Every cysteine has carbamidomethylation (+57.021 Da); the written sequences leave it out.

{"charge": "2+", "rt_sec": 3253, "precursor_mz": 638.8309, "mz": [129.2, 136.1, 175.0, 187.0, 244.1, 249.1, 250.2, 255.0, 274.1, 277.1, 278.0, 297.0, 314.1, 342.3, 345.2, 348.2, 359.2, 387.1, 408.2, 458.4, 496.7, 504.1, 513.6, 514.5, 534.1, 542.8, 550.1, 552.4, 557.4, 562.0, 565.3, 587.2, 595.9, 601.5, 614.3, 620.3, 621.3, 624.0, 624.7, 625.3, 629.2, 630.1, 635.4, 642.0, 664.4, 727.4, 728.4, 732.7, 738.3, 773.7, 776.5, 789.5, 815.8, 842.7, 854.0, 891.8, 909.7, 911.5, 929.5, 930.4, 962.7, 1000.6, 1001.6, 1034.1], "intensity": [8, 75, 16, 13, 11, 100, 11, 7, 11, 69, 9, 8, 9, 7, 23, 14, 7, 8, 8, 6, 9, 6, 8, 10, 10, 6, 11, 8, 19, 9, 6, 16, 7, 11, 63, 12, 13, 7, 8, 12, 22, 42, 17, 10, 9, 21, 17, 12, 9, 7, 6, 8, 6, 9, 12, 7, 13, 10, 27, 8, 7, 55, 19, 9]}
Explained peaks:
y(1) +R	175.0
y(3) +GI	345.2
y(6) +GPD	614.3
y(7) +L	727.4
y(9) +SD	929.5
y(10) +A	1000.6
b(2) +YL	277.1
b(3) +A	348.2
a(2)	249.1
y(5) or y(11)^2	557.4
precursor-H2O^2	630.1
y(9) isotope	930.4
y(10) isotope	1001.6
Ranking:
#1 YLASDLGPDGIR, probability 99%
Mods: none; Formula: C56H89N15O19; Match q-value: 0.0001; Protein: Enoyl-[acyl-carrier-protein] reductase [NADH] (fabI, A0A1S1PBD6); Protein's organism: Methylorubrum extorquens; Precursor neutral mass: 1275.647 Da; Order taken from the database: Y1-L2, S4-D5, G7-D9, G10-I11

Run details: The sample was obtained from Methylorubrum extorquens PA1. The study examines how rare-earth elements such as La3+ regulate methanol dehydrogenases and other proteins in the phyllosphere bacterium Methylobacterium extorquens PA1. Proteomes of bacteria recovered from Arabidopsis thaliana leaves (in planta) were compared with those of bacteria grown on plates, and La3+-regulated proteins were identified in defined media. The protease here was trypsin. The spectra come from Orbitrap Fusion, and fragmentation was by HCD. Fragment m/z values are accurate only to about 0.5.